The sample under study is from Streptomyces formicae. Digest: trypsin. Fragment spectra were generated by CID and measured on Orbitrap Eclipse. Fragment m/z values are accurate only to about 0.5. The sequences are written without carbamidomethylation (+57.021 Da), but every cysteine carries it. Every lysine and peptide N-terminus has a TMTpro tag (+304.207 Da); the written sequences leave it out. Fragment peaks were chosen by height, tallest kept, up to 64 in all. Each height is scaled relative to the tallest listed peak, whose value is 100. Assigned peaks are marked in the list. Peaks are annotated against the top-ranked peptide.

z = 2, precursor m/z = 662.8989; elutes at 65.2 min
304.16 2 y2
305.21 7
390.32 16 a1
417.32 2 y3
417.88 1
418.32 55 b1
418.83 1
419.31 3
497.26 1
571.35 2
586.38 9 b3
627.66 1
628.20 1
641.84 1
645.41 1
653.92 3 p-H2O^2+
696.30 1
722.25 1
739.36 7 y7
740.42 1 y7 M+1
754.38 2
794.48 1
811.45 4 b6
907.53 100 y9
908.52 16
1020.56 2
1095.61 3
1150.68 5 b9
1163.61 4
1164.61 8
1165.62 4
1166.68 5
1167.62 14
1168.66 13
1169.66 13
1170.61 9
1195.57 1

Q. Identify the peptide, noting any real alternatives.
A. LPAPAGPLER
Chance of being right: 0.99

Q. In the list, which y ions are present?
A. y2, y3, y7 and y9.

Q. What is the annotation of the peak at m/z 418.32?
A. m/z 418.32 represents b1, namely the first residue (L), charge 1+.

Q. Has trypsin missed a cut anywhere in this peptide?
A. It has none.